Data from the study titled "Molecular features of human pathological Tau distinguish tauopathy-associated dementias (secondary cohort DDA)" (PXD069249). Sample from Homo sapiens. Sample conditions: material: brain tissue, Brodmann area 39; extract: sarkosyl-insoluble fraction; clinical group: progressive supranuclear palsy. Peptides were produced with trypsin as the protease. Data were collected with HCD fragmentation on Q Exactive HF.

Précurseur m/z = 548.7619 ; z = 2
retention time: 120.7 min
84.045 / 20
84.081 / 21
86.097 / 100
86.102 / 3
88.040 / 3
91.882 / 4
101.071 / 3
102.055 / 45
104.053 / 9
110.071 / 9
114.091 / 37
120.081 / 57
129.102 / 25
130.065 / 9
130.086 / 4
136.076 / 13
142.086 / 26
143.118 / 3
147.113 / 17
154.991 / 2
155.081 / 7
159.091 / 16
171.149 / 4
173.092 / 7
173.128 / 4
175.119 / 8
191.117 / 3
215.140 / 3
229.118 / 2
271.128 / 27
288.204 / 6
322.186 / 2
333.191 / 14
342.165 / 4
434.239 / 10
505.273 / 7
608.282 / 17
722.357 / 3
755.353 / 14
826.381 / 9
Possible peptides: {"(+42.01)-VEAFCATWK": 0.99}
Calculated mass: 1095.5059 Da
Mass error: +3.0 ppm
Explained intensity: 65%
Bond coverage: 8 of 8
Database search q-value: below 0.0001
Protein match: Fatty acid-binding protein, brain (FABP7, O15540)
Observed mass: 1095.509 Da
Order not shown by the fragments: none
What each peak is: 120.081 immonium F | 102.055 immonium E | 114.091 a1 | 271.128 b2 | 142.086 b1 | 129.102 y1-H2O | 84.081 immonium K-NH3 | 84.045 immonium E-H2O | 608.282 y5 | 147.113 y1 | 159.091 immonium W | 755.353 y6 | 333.191 y2 | 434.239 y3 | 505.273 y4 | 155.081 internal AT-H2O | 173.092 internal AT | 130.086 y1-NH3 | 342.165 b3